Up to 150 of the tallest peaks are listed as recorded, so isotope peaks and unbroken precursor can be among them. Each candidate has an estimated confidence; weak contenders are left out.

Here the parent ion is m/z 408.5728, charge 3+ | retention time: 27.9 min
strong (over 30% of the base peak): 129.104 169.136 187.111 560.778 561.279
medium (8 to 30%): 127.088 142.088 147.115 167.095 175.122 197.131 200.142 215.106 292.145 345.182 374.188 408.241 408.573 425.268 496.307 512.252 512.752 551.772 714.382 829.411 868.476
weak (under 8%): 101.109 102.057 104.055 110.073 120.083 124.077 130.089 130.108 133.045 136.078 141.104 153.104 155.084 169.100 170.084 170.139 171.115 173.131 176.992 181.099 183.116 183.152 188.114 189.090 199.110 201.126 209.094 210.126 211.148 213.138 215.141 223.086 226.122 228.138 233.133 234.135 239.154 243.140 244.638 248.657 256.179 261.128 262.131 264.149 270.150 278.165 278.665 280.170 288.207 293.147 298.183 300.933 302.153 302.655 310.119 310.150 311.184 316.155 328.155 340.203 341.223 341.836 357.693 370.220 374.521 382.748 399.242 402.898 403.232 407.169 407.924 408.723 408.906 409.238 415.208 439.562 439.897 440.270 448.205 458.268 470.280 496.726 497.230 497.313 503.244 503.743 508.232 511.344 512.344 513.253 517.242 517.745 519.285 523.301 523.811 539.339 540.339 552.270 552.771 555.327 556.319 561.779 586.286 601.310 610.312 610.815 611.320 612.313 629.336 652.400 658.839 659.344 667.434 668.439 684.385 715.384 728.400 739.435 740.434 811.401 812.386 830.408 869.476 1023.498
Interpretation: KNIESGVAHIR [90%]
Mods: none | Chemical formula: C52H90N18O16 | Mass error: +15.0 ppm | Explained intensity: 14% | Bond coverage: 8 of 10 | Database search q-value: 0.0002 | Protein match: Small ribosomal subunit protein uS11 (rpsK, A0A2R7ZU41) | Location: 14-24 | Taxon: Carnobacterium divergens | Precursor neutral mass: 1222.697 Da | Order not shown by the fragments: K1-I3
Fragment annotation:
| m/z | ion |
|---|---|
| 101.11 | a1 |
| 102.06 | imm. E |
| 110.07 | imm. H |
| 175.12 | y1 |
| 213.14 | y3^2 |
| 226.12 | b2-NH3 |
| 234.14 | b4-H2O^2 |
| 243.14 | b4^2 |
| 248.66 | y4^2 |
| 288.21 | y2 |
| 370.22 | y7^2 |
| 402.90 | precursor-NH3^3 |
| 403.23 | precursor-NH3^3 13C |
| 408.57 | precursor^3 |
| 408.91 | precursor^3 13C |
| 409.24 | precursor^3 13C2 |
| 425.27 | y3 |
| 496.31 | y4 |
| 497.31 | y4 13C |
| 612.31 | b6-NH3 |
| 629.34 | b6 |
| 652.40 | y6 |
| 728.40 | b7 |
| 739.44 | y7 |
| 740.43 | y7 13C |
| 868.48 | y8 |
| 869.48 | y8 13C |

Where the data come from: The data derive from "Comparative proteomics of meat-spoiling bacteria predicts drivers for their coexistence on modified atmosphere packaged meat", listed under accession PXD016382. Sample details: material: bacterial cells; medium: meat simulation medium; time: exponential growth phase. The proteins underwent trypsin digestion. For these measurements the instrument was Q Exactive HF-X and fragmentation was done by HCD.